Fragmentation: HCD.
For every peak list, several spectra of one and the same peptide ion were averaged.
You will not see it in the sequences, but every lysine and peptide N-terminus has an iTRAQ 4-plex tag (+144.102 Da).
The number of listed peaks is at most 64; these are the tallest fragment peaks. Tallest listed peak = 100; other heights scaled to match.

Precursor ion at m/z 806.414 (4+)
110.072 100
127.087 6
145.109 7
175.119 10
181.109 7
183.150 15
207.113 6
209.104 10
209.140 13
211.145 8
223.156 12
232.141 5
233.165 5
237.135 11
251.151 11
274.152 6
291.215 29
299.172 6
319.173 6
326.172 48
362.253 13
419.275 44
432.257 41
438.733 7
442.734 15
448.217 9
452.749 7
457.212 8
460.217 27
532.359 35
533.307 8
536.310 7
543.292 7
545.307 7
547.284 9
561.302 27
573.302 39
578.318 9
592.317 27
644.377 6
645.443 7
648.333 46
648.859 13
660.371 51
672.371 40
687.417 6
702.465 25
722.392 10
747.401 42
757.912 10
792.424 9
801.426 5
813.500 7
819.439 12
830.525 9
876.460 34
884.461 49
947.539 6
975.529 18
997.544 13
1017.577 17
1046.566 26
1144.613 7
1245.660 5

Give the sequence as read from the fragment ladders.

Neutral mass 3221.627 Da (precursor m/z 806.414, 4+).

The y ladder begins at 19.018 (water plus a proton) and is read from the C-terminus:
y1 175.119: +156.101 = R
y2 232.141: +57.022 = G
y3 319.173: +87.032 = S
y4 432.257: +113.084 = L/I
y5 547.284: +115.027 = D
y6 648.333: +101.049 = T
y7 747.401: +99.068 = V
y8 884.461: +137.060 = H
y9 997.544: +113.083 = L/I
y10 1144.613: +147.069 = F
y11 1245.660: +101.047 = T
Intact peptide (MH+) less the final y ion: 1976.97 = a stretch of undetermined residues

b ions: N-terminus first, starting mass one proton (1.007):
b1 274.152: +273.145 = E with the terminal +144.10
b 460.217: +186.065 = a gap that may be W, or A + D, or E + G (this step gives no order)
b 573.302: +113.085 = L/I
b 672.371: +99.069 = V
b 819.439: +147.068 = F
b 876.460: +57.021 = G
b 975.529: +99.069 = V
b 1046.566: +71.037 = A

b 1046.566 plus y 1245.660 differs from the neutral mass plus two protons by 931.42 = a stretch of undetermined residues

These steps get as far as E[gap 186.065]LVFGVA[gap 931.42]TFLHVTDLSGR, leaving the gaps open. I and L are not distinguished.

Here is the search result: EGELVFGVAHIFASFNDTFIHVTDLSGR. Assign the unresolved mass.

Gap 186.065 -> GE (186.064)
Gap 931.42 -> HIFASFND (931.419)
Total: 3221.627 Da calculated, 3221.627 Da from the precursor.

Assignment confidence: secure
Peak assignments: 110.072 (imm(H)), 884.461 (y8), 648.333 (y6), 747.401 (y7), 432.257 (y4), 672.371 (b5), 573.302 (b4), 876.460 (b7), 460.217 (b3), 592.317 (b10^2), 1046.566 (b9), 975.529 (b8), 442.734 (y8^2), 648.859 (b11^2), 997.544 (y9), 209.140 (internal HV-28), 223.156 (internal HI-28), 819.439 (b6), 251.151 (internal HI), 237.135 (internal HV), 757.912 (b13^2), 175.119 (y1), 209.104 (internal AH), 722.392 (b12^2), 547.284 (y5), 792.424 (b14-18^2), 1144.613 (y10), 545.307 (a4), 145.109 (whole tag), 181.109 (internal AH-28), 644.377 (a5), 947.539 (a8), 319.173 (y3), 274.152 (b1), 1245.660 (y11), 232.141 (y2), 801.426 (b14^2)